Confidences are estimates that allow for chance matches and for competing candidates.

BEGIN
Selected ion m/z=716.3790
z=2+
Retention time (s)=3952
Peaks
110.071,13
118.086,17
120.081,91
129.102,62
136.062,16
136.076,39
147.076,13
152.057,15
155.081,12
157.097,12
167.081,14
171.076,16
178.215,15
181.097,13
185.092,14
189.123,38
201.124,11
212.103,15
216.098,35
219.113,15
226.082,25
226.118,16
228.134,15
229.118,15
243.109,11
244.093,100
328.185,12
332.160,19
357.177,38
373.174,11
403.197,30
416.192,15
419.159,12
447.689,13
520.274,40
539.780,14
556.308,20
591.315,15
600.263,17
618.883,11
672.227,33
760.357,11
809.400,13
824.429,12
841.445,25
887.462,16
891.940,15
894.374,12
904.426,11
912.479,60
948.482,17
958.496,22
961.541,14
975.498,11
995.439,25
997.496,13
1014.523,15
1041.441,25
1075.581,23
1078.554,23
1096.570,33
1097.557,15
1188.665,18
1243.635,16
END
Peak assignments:
118.086: y1 +V
189.123: y2 +A
520.274: y5 +PSF
591.315: y6 +A
961.541: y9 +EKI
1075.581: y10 +N
1188.665: y11 +I
244.093: b2 +NE
357.177: b3 +I
600.263: b5 +NE
841.445: b7 +KI
912.479: b8 +A
1096.570: b10 +PS
1243.635: b11 +F
226.082: b2-H2O
1078.554: b10-H2O
539.780: b10-H2O^2+
216.098: a2
157.097: int PS-CO
167.081: int PS-H2O
185.092: int PS
219.113: int FA
228.134: int IN
332.160: int PSF
403.197: int APSF
120.081: immonium F
Ranking:
1. NEINEKIAPSFAV [99%]
Chemical formula: C64H102N16O21
Monoisotopic mass: 1430.7405 Da
Precursor mass error: +2.0 ppm
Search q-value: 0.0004
Source protein: Carbamoyl-phosphate synthase [ammonia], mitochondrial (CPS1, P31327)
Protein positions: 555-567
Protein's organism: Homo sapiens
Neutral mass: 1430.743 Da
Stretches of unproven order: N1-E2, K6-I7, P9-S10

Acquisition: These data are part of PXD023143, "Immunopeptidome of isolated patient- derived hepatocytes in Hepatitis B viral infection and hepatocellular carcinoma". Sampled organism(s): Homo sapiens. Experimental condition: extract: HLA-I bound peptides (immunoprecipitation). There was no protease digestion in this experiment. Setup: Orbitrap Fusion Lumos, HCD.